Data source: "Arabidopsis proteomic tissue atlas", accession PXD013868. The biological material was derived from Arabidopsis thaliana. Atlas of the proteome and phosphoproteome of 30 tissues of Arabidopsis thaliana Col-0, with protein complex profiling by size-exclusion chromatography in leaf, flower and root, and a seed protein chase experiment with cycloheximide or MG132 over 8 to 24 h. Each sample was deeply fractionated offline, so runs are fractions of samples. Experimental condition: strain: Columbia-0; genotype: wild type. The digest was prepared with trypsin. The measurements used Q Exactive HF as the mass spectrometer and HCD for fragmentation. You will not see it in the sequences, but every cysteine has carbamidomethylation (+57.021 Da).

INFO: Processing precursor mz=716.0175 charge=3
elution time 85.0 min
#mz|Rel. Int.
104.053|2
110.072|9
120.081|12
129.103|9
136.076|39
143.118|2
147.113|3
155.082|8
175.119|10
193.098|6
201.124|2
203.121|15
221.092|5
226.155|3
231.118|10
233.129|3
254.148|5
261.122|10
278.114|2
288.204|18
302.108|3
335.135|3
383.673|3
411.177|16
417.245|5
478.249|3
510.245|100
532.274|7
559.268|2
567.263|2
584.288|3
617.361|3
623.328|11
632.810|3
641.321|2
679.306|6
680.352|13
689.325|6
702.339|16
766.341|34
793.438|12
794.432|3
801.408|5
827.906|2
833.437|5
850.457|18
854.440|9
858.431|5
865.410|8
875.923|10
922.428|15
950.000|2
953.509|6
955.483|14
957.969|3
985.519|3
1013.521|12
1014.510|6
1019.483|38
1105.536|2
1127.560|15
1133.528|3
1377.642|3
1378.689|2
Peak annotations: 510.245 b4 | 136.076 immonium Y | 1019.483 y9 | 766.341 y6 | 850.457 b8 | 288.204 y2 | 411.177 b3 | 702.339 y6-CH4SO | 1127.560 b10 | 922.428 y8 | 955.483 y9-CH4SO | 680.352 b6 | 1013.521 b9 | 793.438 b7 | 623.328 b5 | 175.119 y1 | 110.072 immonium H | 865.410 y7 | 155.082 PG internal | 532.274 y4 | 679.306 y5 | 193.098 GY-CO internal | 417.245 y3 | 858.431 y8-CH4SO | 221.092 GY internal | 801.408 y7-CH4SO | 254.148 PGV internal | 632.810 b12-NH3++ | 1133.528 y10 | 335.135 GYN internal | 985.519 a9 | 383.673 y6++ | 641.321 b12++ | 567.263 y10++ | 278.114 YN internal | 104.053 immonium M
Ranking: {"SWHVLGLGYNPGVSM[+15.9949]DEIR": 0.99}
PTMs: oxidation on M15
Formula: C95H144N26O29S
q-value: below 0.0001
Stretches of unproven order: S1-H3